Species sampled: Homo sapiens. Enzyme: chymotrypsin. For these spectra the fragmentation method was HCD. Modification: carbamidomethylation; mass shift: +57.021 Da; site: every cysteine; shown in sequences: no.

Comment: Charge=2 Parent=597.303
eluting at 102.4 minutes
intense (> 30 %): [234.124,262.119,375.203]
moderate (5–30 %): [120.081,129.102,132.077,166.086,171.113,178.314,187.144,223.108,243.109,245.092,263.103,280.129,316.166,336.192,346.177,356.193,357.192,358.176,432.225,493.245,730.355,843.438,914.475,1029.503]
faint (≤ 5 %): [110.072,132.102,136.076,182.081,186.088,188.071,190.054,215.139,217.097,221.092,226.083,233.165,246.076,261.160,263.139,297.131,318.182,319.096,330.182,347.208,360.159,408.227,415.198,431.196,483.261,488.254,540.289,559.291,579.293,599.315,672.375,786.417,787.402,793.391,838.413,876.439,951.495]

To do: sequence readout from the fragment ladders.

The precursor ion at m/z 597.303 carries charge 2+, so its neutral mass is 1192.591 Da.

In the y series, reading runs from the C-terminus and begins at water plus a proton (19.018):
y1 166.086: +147.068 = F
y2 280.129: +114.043 = N
y? 838.413: +558.284 = a gap, left open
y? 951.495: +113.082 = L/I
End of the y ladder to MH+: 242.10 = a mass that would fit N + Q

b series, N-terminal residue first, counted from a proton (1.007):
b2 243.109: +242.102 = a mass that would fit N + Q
b3 356.193: +113.084 = L/I
b5 599.315: +243.122 = a mass that would fit D + K, or R + S
b6 730.355: +131.040 = M
b7 843.438: +113.083 = L/I
b8 914.475: +71.037 = A
Gap between the last b ion and the whole peptide (MH+, less water): 261.11 = a mass that would fit F + N

Combined: {242.102}L{243.122}MLANF. These steps give only the mass of each gap. Read L as L or I.

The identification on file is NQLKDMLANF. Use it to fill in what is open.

NQ weighs 242.102, for the gap of 242.102.
KD weighs 243.122, for the gap of 243.122.
The peptide's calculated mass is 1192.591 Da.

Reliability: very strong, 99%
Identified fragments: 120.081 is F immonium; 166.086 is y1; 226.083 is b2-NH3; 243.109 is b2; 262.119 is y2-H2O; 263.103 is y2-NH3; 280.129 is y2; 356.193 is b3; 599.315 is b5; 730.355 is b6; 838.413 is y7; 843.438 is b7; 914.475 is b8; 951.495 is y8